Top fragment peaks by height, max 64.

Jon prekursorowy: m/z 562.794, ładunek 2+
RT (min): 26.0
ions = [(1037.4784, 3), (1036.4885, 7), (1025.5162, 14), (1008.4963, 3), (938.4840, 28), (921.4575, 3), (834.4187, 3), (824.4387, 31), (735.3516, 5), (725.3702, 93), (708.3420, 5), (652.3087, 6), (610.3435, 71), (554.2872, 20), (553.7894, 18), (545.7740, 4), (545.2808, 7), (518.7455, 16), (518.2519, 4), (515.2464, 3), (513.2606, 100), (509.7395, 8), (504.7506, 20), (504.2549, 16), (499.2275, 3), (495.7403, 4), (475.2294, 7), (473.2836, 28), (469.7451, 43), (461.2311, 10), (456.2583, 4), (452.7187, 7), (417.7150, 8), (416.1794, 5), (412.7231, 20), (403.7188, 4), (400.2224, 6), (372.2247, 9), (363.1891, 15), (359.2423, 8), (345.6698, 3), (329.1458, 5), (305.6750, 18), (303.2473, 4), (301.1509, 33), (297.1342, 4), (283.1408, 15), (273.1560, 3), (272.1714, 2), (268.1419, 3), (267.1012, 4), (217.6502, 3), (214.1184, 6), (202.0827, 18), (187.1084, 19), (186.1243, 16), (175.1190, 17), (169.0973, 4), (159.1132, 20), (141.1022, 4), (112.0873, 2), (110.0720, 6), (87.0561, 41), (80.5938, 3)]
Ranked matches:
1. VSNVDHNK(prop)R 90%
Mods: propionylation on K8
Theoretical neutral mass: 1123.5734 Da
Backbone bonds with an ion: 8 of 8
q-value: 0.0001
From protein: Large ribosomal subunit protein uL2m (MRPL2, Q5T653)
Position in protein: 247-255
Organism: Homo sapiens
Ions assigned:
87.06: imm(N)
110.07: imm(H)
112.09: imm(R-NH3)
159.11: a2
169.10: b2-H2O
175.12: y1
186.12: int(NV-CO)
187.11: b2
202.08: int(SN)
214.12: int(NV)
273.16: a3
283.14: b3-H2O
301.15: b3
305.68: y4++
329.15: int(NVD)
359.24: y2
363.19: y5++
372.22: a4
400.22: b4
403.72: y6-H2O++
412.72: y6++
416.18: int(SNVD)
456.26: y3-NH3
461.23: y7-NH3++
469.75: y7++
473.28: y3
504.25: y8-H2O++
504.75: y8-NH3++
513.26: y8++
515.25: b5
553.79: p-H2O++
554.29: p-NH3++
610.34: y4
652.31: b6
708.34: y5-NH3
725.37: y5
824.44: y6
921.46: y7-NH3
938.48: y7
1008.50: y8-NH3
1025.52: y8

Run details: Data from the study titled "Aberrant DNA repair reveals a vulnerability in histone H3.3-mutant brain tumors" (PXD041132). Species sampled: Homo sapiens. Digested with trypsin. Acquisition details: instrument Q Exactive HF, fragmentation HCD.